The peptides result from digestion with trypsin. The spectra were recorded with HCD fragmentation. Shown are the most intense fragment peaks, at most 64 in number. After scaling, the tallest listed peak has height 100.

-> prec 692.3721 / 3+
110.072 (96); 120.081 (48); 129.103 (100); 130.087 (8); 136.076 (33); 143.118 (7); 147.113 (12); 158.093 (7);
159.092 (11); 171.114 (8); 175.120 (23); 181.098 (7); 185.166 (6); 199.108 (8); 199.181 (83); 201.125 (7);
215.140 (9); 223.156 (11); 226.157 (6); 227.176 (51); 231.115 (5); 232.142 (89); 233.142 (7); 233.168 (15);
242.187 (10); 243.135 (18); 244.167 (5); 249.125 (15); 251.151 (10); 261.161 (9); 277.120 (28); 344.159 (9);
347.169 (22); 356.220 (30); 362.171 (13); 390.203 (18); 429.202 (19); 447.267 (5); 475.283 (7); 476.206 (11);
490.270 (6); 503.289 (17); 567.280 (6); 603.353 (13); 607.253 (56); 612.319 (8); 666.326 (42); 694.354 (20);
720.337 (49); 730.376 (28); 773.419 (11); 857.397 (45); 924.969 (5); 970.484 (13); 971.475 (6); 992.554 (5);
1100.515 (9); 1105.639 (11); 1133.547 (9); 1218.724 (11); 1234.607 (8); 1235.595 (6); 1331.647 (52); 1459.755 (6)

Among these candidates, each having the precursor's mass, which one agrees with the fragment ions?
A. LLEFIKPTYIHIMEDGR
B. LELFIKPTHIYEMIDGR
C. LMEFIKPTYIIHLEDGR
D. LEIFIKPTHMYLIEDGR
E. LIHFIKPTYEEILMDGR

A
Matched fragment ions of the b and y series: 20 for A, 14 for B, 4 for C, 14 for D and 5 for E.

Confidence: 99%
Fragment matches: 175.120 = y1, 232.142 = y2, 347.169 = y3, 607.253 = y5, 720.337 = y6, 857.397 = y7, 429.202 = y7^2, 970.484 = y8, 1133.547 = y9, 567.280 = y9^2, 1331.647 = y11, 666.326 = y11^2, 1459.755 = y12, 730.376 = y12^2, 924.969 = y15^2, 227.176 = b2, 356.220 = b3, 503.289 = b4, 1105.639 = b9, 1218.724 = b10, 158.093 = y1-NH3, 199.181 = a2, 171.114 = int PT-CO, 181.098 = int PT-H2O, 199.108 = int PT, 215.140 = int LE-CO, 223.156 = int IH-CO, 226.157 = int KP, 233.168 = int FI-CO, 242.187 = int IK, 243.135 = int LE, 249.125 = int EF-CO, 251.151 = int IH, 261.161 = int FI, 277.120 = int EF, 344.159 = int PTY-H2O, 362.171 = int PTY, 390.203 = int LEF, 490.270 = int KPTY, 612.319 = int PTYIH, 110.072 = imm. H, 120.081 = imm. F, 136.076 = imm. Y, 233.142 = y2 iso1